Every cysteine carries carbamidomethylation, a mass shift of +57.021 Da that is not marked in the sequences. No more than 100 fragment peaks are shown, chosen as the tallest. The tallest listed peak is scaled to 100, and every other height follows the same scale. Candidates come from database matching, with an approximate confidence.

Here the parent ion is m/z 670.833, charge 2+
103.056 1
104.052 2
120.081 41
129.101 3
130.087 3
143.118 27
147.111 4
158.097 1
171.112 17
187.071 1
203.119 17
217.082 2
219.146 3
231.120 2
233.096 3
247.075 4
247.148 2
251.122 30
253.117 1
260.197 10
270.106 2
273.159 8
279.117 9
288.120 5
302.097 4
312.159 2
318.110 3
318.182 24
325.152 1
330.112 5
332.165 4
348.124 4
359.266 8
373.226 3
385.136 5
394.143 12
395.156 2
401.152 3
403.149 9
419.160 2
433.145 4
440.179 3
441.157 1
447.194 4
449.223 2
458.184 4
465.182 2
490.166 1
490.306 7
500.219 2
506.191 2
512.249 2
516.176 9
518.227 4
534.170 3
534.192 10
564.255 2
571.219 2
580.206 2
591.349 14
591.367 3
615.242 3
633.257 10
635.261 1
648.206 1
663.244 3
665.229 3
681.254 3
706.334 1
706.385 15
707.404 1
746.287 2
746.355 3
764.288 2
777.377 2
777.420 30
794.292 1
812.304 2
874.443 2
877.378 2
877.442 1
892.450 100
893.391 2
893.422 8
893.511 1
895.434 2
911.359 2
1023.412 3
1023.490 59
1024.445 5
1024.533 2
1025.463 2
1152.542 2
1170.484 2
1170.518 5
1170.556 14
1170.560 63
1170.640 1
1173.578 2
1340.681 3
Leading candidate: AVFMDADTMVLK
Certainty: 99%
PTMs: none
Formula: C59H97N13O18S2
Monoisotopic mass: 1339.6516 Da
Intensity explained: 66%
Bond coverage: 10 of 11
Observed mass: 1339.651 Da
Identified fragments:
- y1, 147.111
- y2, 260.197
- y3, 359.266
- y4, 490.306
- y5, 591.349
- y6, 706.385
- y7, 777.420
- y8, 892.450
- y9, 1023.490
- y9(2+), 512.249
- y10, 1170.556
- b2, 171.112
- b3, 318.182
- b4, 449.223
- b5, 564.255
- y1-H2O, 129.101
- y1-NH3, 130.087
- y8-H2O, 874.443
- y10-H2O, 1152.542
- a2, 143.118
- int(DA), 187.071
- int(DT), 217.082
- int(TM), 233.096
- int(MD), 247.075
- int(FM-CO), 251.122
- int(FM), 279.117
- int(ADT), 288.120
- int(DAD), 302.097
- int(DTM-H2O), 330.112
- int(TMV), 332.165
- int(DTM), 348.124
- int(FMD), 394.143
- int(DADT), 403.149
- int(ADTM), 419.160
- int(DTMV), 447.194
- int(FMDA), 465.182
- imm(M), 104.052
- imm(F), 120.081

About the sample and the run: The material is from Schistosoma haematobium. First in-depth proteomic characterisation of Schistosoma haematobium extracts that interact with the host: adult excretory/secretory products, adult tegument, egg excretory/secretory products and soluble egg antigens. Adult ES, tegument and egg ES were fractionated by OFFGEL electrophoresis into 24 fractions per replicate, while soluble egg antigen samples were digested in solution; numbers of replicates differ between extracts. Cleaved with trypsin. Which instrument? TripleTOF 5600.